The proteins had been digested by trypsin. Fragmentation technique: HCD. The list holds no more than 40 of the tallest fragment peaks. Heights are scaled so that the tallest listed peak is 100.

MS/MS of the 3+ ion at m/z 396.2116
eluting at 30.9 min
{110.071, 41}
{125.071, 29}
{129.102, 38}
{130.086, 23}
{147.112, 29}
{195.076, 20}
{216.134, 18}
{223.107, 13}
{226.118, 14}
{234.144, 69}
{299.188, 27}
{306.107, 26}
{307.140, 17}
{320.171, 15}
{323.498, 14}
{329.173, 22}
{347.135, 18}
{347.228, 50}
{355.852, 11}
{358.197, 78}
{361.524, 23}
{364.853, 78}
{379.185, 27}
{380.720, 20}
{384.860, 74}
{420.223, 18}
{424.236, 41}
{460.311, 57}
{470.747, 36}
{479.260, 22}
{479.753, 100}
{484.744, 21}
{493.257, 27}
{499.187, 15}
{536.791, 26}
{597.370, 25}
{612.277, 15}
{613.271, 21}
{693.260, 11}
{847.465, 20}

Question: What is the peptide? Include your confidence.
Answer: NPQSYHLLSK, very high, 99%

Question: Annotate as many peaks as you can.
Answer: 110.071 [imm(H)] | 129.102 [y1-H2O] | 130.086 [y1-NH3] | 147.112 [y1] | 195.076 [b2-NH3] | 216.134 [y2-H2O] | 226.118 [PQ internal] | 234.144 [y2] | 299.188 [y5++] | 347.228 [y3] | 358.197 [y9+++] | 380.720 [y6++] | 424.236 [y7++] | 460.311 [y4] | 479.260 [y8-H2O++] | 479.753 [y8-NH3++] | 536.791 [y9++] | 597.370 [y5] | 613.271 [PQSYH internal] | 847.465 [y7]